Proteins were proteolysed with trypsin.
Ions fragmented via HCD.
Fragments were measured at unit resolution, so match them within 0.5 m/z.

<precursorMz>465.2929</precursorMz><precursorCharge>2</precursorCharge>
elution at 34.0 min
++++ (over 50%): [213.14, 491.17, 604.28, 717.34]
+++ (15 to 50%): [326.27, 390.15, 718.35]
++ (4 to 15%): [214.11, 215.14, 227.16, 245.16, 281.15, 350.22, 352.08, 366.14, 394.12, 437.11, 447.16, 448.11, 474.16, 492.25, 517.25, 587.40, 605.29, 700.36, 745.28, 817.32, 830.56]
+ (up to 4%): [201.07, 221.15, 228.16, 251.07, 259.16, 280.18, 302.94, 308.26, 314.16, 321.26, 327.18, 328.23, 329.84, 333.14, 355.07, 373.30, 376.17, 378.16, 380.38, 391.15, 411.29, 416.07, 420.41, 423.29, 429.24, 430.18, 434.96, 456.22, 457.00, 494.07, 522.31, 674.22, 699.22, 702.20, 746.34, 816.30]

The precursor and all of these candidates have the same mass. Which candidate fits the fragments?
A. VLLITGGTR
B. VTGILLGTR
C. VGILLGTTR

(A)

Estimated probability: 0.99
Marked peaks: 213.14: b2 | 308.26: b3-18 | 326.27: b3 | 333.14: y3 | 390.15: y4 | 391.15: y4 M+1 | 411.29: a4 | 474.16: y5-17 | 491.17: y5 | 492.25: y5 M+1 | 522.31: b5-18 | 604.28: y6 | 605.29: y6 M+1 | 700.36: y7-17 | 717.34: y7 | 718.35: y7 M+1 | 830.56: y8